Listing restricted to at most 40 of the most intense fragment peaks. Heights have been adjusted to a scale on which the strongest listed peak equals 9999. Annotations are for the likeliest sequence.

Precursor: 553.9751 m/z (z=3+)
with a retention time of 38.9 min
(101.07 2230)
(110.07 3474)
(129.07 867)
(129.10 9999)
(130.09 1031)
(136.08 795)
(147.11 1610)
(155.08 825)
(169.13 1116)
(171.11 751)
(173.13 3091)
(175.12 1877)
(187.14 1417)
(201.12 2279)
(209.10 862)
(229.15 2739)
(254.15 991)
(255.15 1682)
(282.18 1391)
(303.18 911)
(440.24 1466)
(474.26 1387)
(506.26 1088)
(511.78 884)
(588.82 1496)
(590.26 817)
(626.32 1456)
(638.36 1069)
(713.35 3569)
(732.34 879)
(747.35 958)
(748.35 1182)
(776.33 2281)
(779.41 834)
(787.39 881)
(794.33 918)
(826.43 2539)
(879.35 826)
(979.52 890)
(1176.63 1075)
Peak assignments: 101.07 imm Q; 110.07 imm H; 175.12 y1; 254.15 internal-GPV; 303.18 y2; 440.24 y3; 511.78 y8(2+); 588.82 y10(2+); 626.32 y4; 638.36 b7; 713.35 y5; 826.43 y6; 1176.63 y10
Suggested sequence: VKGAQPGPVLSWHQR
Estimated probability: 98%
Mods: none; Formula: C75H118N24O19; Precursor mass error: +1.8 ppm; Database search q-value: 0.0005; Protein's organism: Arabidopsis thaliana; Measured neutral mass: 1658.903 Da; Specificity: one end was not made by the enzyme; Residues the ladder does not order: V1-Q5, P6-G7, P8-V9

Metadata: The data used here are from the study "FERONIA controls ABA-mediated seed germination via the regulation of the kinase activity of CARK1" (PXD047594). The sample was taken from Arabidopsis thaliana. Sample details: material: immunoprecipitated protein; extract: immunoprecipitation, tryptic digest. Protease for the digest: trypsin. Tandem mass spectra were obtained on Q Exactive HF by means of HCD fragmentation.